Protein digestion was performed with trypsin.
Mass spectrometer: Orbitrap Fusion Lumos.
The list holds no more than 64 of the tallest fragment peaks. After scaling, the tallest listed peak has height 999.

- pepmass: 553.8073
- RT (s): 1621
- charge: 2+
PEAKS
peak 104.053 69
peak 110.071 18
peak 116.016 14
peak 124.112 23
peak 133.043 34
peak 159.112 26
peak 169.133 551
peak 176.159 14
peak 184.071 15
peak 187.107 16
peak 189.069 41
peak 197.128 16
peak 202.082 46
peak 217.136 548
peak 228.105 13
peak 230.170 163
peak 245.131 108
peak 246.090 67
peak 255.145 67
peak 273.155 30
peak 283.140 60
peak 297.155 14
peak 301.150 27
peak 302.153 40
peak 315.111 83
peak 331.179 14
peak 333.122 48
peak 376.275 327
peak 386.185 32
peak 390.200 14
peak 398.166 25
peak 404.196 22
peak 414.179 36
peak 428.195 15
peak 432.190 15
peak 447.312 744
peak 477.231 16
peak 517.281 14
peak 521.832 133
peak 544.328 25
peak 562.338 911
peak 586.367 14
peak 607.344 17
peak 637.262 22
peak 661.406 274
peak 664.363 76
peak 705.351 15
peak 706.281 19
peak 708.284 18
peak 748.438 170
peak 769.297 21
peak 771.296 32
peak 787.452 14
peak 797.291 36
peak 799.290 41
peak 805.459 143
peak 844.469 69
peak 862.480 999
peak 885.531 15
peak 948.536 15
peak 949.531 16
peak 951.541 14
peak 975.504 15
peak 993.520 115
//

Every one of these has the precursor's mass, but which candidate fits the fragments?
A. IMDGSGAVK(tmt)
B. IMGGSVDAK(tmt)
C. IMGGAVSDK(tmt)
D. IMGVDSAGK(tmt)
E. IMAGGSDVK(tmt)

The answer is B.

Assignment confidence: very high, 99%
What each peak is:
376.275 → y1
447.312 → y2
562.338 → y3
661.406 → y4
748.438 → y5
805.459 → y6
862.480 → y7
993.520 → y8
245.131 → b2
302.153 → b3
544.328 → y3-H2O
787.452 → y6-H2O
844.469 → y7-H2O
975.504 → y8-H2O
428.195 → b5-H2O
217.136 → a2
159.112 → int. SV-CO
184.071 → int. GGS-H2O
187.107 → int. SV
189.069 → int. MG
202.082 → int. GGS
246.090 → int. MGG
301.150 → int. GGSV
333.122 → int. MGGS
104.053 → imm. M
230.170 → intact tag